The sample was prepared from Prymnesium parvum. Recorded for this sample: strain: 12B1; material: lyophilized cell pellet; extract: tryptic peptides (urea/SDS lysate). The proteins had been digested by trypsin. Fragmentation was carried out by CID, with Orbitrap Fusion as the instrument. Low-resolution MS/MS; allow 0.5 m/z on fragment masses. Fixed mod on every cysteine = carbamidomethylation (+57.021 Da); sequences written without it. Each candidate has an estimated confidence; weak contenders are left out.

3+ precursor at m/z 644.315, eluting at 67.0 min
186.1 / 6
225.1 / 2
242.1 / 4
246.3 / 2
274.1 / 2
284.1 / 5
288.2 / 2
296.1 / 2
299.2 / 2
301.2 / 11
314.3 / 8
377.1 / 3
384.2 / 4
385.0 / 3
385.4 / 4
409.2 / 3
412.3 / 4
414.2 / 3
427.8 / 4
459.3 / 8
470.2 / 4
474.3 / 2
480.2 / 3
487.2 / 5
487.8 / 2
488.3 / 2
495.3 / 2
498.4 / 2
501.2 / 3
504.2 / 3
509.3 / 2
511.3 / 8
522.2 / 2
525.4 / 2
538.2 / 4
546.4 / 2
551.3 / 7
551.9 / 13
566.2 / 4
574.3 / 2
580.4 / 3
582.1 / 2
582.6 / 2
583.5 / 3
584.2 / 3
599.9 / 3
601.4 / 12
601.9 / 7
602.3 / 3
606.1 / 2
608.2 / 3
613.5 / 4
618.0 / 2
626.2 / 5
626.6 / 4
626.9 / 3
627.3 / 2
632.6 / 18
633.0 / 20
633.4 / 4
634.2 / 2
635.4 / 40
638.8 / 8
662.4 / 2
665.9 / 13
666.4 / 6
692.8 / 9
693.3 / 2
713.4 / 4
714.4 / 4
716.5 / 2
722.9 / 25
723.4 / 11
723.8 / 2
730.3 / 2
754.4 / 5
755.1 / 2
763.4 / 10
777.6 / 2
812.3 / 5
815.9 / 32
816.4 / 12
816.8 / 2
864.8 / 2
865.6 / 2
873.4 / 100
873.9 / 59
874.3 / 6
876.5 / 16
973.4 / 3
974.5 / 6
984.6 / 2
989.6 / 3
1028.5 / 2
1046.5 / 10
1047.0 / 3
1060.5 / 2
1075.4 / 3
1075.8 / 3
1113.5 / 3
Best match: GQDWNEVTFTNKPPAAR
Conf.: 0.99
Other candidates: none
Calculated monoisotopic mass: 1929.9333 Da
Bond coverage: 9 of 16
Protein: HTH cro/C1-type domain-containing protein (AB1Y20_005775, A0AB34J0D0)
Position in protein: 9-25
Organism: Prymnesium parvum
Observed mass: 1929.923 Da
Annotated peaks: 186.1 (b(2)), 246.3 (y(2)), 301.2 (b(3)), 414.2 (y(4)), 459.3 (a(4)), 487.2 (b(4)), 511.3 (y(5)), 551.9 (y(10)++), 601.4 (b(5) or y(11)++), 665.9 (y(12)++), 722.9 (y(13)++), 730.3 (b(6)), 815.9 (y(14)++), 873.4 (y(15)++)